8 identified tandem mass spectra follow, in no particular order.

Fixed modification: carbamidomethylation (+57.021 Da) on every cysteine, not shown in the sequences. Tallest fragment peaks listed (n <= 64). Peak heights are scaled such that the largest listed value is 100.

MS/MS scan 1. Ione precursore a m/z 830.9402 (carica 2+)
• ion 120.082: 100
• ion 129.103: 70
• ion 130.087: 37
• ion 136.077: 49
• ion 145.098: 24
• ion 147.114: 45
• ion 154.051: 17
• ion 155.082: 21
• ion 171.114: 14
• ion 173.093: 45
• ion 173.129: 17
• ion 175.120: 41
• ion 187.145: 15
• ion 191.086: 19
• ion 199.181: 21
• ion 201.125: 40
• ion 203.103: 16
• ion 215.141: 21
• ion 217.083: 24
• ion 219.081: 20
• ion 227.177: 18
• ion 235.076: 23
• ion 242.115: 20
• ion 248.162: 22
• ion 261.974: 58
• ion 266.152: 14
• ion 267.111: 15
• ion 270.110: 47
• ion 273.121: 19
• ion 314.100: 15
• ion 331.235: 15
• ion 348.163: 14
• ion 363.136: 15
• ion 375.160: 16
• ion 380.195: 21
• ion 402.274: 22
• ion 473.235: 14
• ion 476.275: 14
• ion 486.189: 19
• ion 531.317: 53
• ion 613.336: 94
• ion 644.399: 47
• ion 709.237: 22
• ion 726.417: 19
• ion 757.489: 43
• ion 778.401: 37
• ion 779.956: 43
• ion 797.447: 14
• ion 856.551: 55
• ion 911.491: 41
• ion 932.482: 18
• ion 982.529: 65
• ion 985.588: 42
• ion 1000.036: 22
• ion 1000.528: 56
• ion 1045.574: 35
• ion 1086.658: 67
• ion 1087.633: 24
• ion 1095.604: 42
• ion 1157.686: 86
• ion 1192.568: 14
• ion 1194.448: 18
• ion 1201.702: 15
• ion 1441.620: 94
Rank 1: ATDSEATEVIIEAALK
Estimated probability: 0.99
Alternative assignments: n/a
Backbone bonds with an ion: 12 of 15 | From protein: Pyruvate kinase (MAH20.13, Q9FNN1) | Position in protein: 463-478 | Protein's organism: Arabidopsis thaliana | Order not shown by the fragments: A1-T2, D3-S4, A14-L15
Assigned peaks: y1 +K (147.114); y3 +AL (331.235); y4 +A (402.274); y5 +E (531.317); y6 +I (644.399); y7 +I (757.489); y8 +V (856.551); y9 +E (985.588); y10 +T (1086.658); y11 +A (1157.686); b2 +AT (173.093); b4 +DS (375.160); y1-H2O (129.103); y1-NH3 (130.087); b2-H2O (155.082); b3-H2O (270.110); b5-H2O (486.189); a2 (145.098)

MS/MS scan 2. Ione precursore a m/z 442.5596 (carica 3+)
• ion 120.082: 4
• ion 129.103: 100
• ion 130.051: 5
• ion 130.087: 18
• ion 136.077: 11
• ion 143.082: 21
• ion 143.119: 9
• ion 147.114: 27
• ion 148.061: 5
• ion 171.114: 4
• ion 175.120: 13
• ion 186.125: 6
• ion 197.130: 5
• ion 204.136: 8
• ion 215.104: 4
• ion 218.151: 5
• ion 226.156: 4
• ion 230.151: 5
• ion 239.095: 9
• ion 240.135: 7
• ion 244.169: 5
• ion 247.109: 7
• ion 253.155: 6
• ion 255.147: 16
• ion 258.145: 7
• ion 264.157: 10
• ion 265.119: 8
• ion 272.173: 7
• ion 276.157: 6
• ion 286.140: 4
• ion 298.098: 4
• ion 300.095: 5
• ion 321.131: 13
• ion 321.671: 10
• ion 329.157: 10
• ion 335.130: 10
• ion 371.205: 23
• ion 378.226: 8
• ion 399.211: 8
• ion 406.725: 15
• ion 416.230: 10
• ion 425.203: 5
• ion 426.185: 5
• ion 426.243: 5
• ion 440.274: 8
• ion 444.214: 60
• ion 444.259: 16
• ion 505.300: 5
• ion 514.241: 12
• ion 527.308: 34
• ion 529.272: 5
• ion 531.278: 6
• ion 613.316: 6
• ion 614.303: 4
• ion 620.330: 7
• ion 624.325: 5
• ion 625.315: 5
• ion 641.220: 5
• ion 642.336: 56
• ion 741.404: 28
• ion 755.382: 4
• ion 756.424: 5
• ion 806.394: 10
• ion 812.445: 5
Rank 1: VKEYGEDTKEK
Estimated probability: 0.90
Alternative assignments: n/a
Backbone bonds with an ion: 5 of 10 | Order not shown by the fragments: V1-Y4, G5-E6, T8-K9
Assigned peaks: y1 +K (147.114); y2 +E (276.157); y4 +TK (505.300); y4++ (253.155); y5 +D (620.330); y7 +GE (806.394); y1-H2O (129.103); y1-NH3 (130.087); y2-H2O (258.145); immonium Y (136.077)

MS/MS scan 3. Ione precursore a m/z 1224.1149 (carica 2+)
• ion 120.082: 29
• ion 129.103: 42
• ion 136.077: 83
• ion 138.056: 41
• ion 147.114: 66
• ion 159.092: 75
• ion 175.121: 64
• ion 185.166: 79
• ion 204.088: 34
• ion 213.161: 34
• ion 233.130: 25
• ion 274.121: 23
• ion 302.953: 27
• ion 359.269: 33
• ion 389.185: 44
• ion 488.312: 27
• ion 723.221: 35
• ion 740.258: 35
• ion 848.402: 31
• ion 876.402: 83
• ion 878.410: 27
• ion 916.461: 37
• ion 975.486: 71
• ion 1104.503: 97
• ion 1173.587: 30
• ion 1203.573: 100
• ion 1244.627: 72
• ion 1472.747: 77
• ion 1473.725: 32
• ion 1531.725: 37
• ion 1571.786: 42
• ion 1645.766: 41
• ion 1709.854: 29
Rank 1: AGASGFTFHVEVAQENWQELVK
Estimated probability: 0.90
Alternative assignments: n/a
Backbone bonds with an ion: 10 of 21 | From protein: Ribulose-phosphate 3-epimerase (At1g63290, Q9C8T3) | Position in protein: 85-106 | Protein's organism: Arabidopsis thaliana | Order not shown by the fragments: A1-H9, Q14-E15, W17-Q18, L20-V21
Assigned peaks: y1 +K (147.114); y3 +LV (359.269); y4 +E (488.312); y9 (1173.587); y10 +A (1244.627); y12 +EV (1472.747); y13 +V (1571.786); b9 (876.402); b10 +V (975.486); b11 +E (1104.503); b12 +V (1203.573); b15 +AQE (1531.725); b16 +N (1645.766); y1-H2O (129.103); a9 (848.402); int LV-CO (185.166); int LV (213.161); immonium F (120.082); immonium W (159.092)

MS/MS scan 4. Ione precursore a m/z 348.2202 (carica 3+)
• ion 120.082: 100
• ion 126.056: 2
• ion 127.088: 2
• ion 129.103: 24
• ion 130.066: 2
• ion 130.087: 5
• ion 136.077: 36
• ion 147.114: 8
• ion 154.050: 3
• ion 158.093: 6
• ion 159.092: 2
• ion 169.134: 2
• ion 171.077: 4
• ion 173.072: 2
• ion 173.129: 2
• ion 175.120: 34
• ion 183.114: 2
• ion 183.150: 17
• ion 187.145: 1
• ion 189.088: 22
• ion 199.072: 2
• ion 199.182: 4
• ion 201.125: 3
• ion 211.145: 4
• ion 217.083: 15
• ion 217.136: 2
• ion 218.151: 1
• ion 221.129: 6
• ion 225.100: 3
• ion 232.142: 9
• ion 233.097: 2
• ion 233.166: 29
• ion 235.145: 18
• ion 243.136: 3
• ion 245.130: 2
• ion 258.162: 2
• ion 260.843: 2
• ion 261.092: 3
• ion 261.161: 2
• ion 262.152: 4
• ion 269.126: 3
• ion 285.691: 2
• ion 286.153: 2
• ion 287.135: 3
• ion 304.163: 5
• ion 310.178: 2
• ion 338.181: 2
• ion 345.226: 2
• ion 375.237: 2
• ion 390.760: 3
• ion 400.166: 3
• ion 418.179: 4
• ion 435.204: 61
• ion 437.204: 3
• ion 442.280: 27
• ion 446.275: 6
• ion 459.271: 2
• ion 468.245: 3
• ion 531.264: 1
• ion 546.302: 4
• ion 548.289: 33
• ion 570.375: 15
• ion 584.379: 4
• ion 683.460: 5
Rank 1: YVPIKPIGR
Estimated probability: 0.99
Alternative assignments: n/a
Backbone bonds with an ion: 7 of 8 | Order not shown by the fragments: Y1-V2
Assigned peaks: y1 +R (175.120); y2 +G (232.142); y3 +I (345.226); y4 +P (442.280); y5 +K (570.375); y5++ (285.691); y6 +I (683.460); y7++ +P (390.760); y7+++ (260.843); y1-NH3 (158.093); b2-H2O (245.130); a2 (235.145); immonium Y (136.077)

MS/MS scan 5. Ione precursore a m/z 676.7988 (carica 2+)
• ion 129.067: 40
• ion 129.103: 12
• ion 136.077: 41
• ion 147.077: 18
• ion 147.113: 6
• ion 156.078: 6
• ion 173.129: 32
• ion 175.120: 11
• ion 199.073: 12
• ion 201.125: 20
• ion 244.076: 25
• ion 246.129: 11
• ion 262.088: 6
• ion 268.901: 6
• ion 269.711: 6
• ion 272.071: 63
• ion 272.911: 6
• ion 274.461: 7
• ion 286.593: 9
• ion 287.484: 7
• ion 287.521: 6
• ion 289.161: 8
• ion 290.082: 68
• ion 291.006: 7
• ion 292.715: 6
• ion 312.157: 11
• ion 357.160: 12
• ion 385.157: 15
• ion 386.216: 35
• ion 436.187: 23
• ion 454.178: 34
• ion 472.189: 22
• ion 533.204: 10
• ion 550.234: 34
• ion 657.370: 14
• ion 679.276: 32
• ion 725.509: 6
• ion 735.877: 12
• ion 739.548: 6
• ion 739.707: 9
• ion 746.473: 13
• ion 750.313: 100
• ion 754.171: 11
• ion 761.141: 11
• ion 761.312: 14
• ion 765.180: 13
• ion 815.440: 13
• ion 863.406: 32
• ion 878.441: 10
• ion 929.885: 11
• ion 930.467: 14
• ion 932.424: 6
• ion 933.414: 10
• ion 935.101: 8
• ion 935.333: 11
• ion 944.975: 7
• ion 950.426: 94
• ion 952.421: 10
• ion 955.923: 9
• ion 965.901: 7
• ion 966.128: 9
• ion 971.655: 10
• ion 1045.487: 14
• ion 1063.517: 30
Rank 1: ECISIAENCEK
Estimated probability: 0.99
Alternative assignments: n/a
Backbone bonds with an ion: 8 of 10 | Order not shown by the fragments: E1-C2, C9-E10
Assigned peaks: y1 +K (147.113); y3 +CE (436.187); y4 +N (550.234); y5 +E (679.276); y6 +A (750.313); y7 +I (863.406); y8 +S (950.426); y9 +I (1063.517); b2 +EC (290.082); y1-H2O (129.103); y4-NH3 (533.204); y8-H2O (932.424); y8-NH3 (933.414); y9-H2O (1045.487); b2-H2O (272.071); b3-H2O (385.157); b4-H2O (472.189); a2 (262.088); int IS-CO (173.129); int IS (201.125)

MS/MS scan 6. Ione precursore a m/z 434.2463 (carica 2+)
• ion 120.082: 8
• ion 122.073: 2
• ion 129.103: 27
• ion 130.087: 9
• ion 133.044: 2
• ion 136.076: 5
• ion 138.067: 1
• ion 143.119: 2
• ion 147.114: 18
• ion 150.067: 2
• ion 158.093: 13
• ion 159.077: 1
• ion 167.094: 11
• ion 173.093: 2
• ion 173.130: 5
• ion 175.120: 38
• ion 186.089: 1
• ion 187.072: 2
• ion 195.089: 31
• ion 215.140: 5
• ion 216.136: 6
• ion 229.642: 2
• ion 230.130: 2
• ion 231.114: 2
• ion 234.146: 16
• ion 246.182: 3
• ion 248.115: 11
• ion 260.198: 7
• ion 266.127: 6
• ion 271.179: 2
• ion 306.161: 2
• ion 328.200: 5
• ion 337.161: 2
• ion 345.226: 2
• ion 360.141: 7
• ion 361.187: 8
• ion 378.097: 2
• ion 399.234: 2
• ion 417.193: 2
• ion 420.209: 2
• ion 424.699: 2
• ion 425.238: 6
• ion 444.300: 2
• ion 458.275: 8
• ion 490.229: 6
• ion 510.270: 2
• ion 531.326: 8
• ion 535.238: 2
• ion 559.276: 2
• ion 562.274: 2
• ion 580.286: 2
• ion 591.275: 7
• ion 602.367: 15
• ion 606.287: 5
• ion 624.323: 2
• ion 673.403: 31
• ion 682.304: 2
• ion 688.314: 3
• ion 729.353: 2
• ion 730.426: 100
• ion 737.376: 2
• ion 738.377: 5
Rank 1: HGAASVGIR
Estimated probability: 0.99
Alternative assignments: n/a
Backbone bonds with an ion: 8 of 8 | Order not shown by the fragments: none
Assigned peaks: y1 +R (175.120); y3 +GI (345.226); y4 +V (444.300); y5 +S (531.326); y6 +A (602.367); y7 +A (673.403); y8 +G (730.426); b2 +HG (195.089); b3 +A (266.127); b4 +A (337.161); b7 +SVG (580.286); y1-NH3 (158.093); y2-NH3 (271.179); y3-NH3 (328.200); b3-H2O (248.115); b7-H2O (562.274); a2 (167.094); precursor-H2O++ (425.238); int AS (159.077)

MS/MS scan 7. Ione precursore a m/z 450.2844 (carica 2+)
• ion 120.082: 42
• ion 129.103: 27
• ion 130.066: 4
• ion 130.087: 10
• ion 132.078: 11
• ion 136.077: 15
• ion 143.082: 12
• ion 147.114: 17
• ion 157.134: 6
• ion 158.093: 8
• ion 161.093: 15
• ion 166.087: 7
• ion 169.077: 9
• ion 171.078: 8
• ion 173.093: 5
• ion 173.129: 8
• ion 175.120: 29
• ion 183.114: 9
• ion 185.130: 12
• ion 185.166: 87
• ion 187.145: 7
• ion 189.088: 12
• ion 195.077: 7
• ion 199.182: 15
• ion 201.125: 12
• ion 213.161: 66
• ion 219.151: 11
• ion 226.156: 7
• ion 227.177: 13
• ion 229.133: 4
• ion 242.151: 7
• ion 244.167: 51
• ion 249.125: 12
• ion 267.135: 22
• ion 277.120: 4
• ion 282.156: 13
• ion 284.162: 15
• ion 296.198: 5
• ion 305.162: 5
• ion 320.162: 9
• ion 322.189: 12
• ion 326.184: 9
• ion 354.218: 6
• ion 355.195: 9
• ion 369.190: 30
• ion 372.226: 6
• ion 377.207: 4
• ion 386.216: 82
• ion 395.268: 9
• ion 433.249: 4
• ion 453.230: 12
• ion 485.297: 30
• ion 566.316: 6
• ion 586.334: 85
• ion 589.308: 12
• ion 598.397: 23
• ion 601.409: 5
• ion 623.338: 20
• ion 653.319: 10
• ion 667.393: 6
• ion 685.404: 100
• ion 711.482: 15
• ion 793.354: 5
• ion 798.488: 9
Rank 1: STLILQPK
Estimated probability: 0.99
Alternative assignments: n/a
Backbone bonds with an ion: 5 of 7 | Order not shown by the fragments: S1-T2
Assigned peaks: y1 +K (147.114); y2 +P (244.167); y3 +Q (372.226); y5 +IL (598.397); y6 +L (711.482); b2 +ST (189.088); y1-H2O (129.103); y1-NH3 (130.087); y2-H2O (226.156); y3-H2O (354.218); b2-H2O (171.078); b3-H2O (284.162); a2 (161.093)

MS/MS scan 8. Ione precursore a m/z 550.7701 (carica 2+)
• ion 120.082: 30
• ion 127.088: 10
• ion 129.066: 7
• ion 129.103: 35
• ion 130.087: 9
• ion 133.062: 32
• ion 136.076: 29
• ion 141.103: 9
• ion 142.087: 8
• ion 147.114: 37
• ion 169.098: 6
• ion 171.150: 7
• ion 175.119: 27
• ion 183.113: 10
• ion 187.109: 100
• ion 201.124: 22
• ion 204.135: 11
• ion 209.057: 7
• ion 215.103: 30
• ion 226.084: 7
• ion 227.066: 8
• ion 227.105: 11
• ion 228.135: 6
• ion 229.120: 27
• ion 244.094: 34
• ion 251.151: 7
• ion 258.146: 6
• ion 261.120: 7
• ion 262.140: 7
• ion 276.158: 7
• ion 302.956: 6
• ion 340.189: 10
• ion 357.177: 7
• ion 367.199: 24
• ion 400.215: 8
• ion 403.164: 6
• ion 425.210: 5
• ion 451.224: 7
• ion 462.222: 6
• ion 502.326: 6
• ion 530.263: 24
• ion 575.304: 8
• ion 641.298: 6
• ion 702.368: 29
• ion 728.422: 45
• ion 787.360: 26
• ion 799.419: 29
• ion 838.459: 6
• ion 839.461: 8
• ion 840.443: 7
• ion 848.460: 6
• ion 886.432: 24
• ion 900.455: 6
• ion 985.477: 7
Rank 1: DVVEQYYGK
Estimated probability: 0.99
Alternative assignments: n/a
Backbone bonds with an ion: 6 of 8 | Order not shown by the fragments: D1-V2, E4-Q5
Assigned peaks: y1 +K (147.114); y2 +G (204.135); y3 +Y (367.199); y4 +Y (530.263); y6 +EQ (787.360); y7 +V (886.432); b2 +DV (215.103); y1-H2O (129.103); y1-NH3 (130.087); y5-NH3 (641.298); b4-H2O (425.210); a2 (187.109); int VEQ (357.177); immonium Y (136.076)

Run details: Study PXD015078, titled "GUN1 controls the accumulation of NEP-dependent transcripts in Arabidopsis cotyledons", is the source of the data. Species: Arabidopsis thaliana. Soluble protein extracts from 6-day-old seedlings grown on plates with or without the plastid translation inhibitor lincomycin were analysed by DDA proteomics to find chloroplast transit peptide fragments. Wild type and gun1 mutants were compared; the runs here are wild type (Col-0) only. Cleavage enzyme: trypsin. Which instrument? Q Exactive.